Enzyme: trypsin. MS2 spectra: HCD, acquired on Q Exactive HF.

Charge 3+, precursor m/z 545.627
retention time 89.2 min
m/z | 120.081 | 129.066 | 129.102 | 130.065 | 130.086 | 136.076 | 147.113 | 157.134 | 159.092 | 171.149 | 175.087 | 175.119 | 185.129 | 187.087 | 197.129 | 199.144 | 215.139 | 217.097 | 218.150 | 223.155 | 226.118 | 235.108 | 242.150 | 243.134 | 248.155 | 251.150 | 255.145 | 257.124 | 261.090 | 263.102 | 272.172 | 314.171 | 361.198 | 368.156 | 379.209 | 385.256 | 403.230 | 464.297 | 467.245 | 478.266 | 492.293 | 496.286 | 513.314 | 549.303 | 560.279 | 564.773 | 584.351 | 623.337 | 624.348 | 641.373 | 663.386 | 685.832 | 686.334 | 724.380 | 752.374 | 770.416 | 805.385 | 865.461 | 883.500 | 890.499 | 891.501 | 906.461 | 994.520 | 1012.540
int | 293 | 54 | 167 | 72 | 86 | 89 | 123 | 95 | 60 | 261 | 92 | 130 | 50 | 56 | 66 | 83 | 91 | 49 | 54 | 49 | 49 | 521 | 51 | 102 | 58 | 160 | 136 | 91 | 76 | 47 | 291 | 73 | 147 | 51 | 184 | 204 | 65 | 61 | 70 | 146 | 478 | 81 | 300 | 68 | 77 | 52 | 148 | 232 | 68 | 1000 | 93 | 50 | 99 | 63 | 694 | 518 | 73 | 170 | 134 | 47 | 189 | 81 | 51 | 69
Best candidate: unknown
Measured neutral mass: 1633.859 Da